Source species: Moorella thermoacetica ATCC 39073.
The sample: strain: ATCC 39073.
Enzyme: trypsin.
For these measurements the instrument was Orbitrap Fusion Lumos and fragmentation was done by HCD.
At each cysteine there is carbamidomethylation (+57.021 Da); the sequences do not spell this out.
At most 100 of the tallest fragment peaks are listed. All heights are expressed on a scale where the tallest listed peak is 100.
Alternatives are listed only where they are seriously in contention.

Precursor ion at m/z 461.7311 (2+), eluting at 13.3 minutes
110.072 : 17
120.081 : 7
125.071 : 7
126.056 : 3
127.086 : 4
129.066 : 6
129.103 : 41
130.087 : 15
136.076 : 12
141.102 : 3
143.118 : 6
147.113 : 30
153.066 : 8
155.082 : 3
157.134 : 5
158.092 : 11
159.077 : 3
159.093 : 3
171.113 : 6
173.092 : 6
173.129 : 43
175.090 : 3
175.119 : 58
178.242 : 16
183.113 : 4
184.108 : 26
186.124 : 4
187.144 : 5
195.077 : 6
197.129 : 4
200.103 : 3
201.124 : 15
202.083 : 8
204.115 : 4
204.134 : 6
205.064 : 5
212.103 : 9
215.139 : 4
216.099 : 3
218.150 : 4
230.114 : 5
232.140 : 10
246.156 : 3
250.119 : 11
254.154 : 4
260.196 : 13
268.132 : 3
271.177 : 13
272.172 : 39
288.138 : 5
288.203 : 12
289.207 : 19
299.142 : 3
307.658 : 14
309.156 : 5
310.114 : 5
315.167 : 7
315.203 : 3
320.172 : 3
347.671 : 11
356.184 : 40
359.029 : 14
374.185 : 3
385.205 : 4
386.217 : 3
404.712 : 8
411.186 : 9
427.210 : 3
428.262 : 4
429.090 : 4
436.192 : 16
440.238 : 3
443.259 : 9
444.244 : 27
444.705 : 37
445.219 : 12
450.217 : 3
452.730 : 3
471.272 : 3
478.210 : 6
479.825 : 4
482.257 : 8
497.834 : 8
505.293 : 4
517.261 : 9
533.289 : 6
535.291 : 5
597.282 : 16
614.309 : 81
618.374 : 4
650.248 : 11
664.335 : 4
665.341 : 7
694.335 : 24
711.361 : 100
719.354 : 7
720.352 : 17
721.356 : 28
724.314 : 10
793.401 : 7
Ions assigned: y2 230.114 | y3 386.217 | y4 517.261 | y5 614.309 | y5^2+ 307.658 | y6 711.361 | y6^2+ 356.184 | y7^2+ 404.712 | b2 212.103 | b3 309.156 | y5-NH3 597.282 | y5-NH3^2+ 299.142 | y6-NH3 694.335 | y6-NH3^2+ 347.671 | b2-NH3 195.077 | a2 184.108 | precursor-H2O^2+ 452.730 | int PMR 385.205 | int PPMR 482.257
Possible sequences: {"NPPPMRPN": "very strong"}
Precursor mass error: -1.5 ppm | Observed mass: 921.448 Da | Cleavage: one end was not made by the enzyme | Order not fixed by the main ion series: P7-N8